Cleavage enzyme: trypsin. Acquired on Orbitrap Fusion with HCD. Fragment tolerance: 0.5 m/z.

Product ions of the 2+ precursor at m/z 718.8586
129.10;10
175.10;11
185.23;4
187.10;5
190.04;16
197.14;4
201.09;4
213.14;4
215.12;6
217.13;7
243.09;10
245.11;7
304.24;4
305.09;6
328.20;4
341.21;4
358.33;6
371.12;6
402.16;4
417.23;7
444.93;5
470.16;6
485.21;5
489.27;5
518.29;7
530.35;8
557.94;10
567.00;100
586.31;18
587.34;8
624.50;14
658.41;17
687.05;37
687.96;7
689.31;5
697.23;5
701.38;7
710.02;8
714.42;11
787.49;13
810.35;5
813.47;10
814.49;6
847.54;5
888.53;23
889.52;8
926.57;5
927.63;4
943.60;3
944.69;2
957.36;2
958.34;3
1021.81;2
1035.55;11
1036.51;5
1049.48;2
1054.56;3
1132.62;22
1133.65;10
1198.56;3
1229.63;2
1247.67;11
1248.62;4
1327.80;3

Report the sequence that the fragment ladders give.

The precursor at m/z 718.8586, charge 2+, has a neutral mass of 1435.703 Da.

Series: y; read from: C-terminus; start: water plus a proton (19.018):
y1 175.10: +156.08 = R
y2 304.24: +129.14 = E
y3 417.23: +112.99 = L/I
y4 530.35: +113.12 = L/I
y5 658.41: +128.06 = K/Q
y6 787.49: +129.08 = E
y7 888.53: +101.04 = T
y8 1035.55: +147.02 = F
y9 1132.62: +97.07 = P
y10 1247.67: +115.05 = D
The last y ion falls 189.04 short of MH+, which corresponds to an open gap

b series read N-terminus first; origin at a proton (1.007):
b(n) 190.04: +189.03 = an open gap
b(n) 305.09: +115.05 = D
b(n) 402.16: +97.07 = P

These steps get as far as [189.03]DPFTE(K/Q)LLER, leaving the gaps open. Any L could be I.

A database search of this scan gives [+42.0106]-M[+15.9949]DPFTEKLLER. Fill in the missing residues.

Gap 189.03 -> [+42.0106]-M[+15.9949] (189.046)
Total: 1435.702 Da calculated, 1435.703 Da from the precursor.

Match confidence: firm, 99%
Explained peaks: 175.10 (y1+), 190.04 (b1+), 304.24 (y2+), 305.09 (b2+), 402.16 (b3+), 417.23 (y3+), 444.93 (y7++), 518.29 (y8++), 530.35 (y4+), 557.94 (y9-H2O++), 567.00 (y9++), 624.50 (y10++), 658.41 (y5+), 710.02 (prec-H2O++), 787.49 (y6+), 888.53 (y7+), 889.52 (y7+ M+1), 1035.55 (y8+), 1036.51 (y8+ M+1), 1132.62 (y9+), 1229.63 (y10-H2O+), 1247.67 (y10+), 1248.62 (y10+ M+1)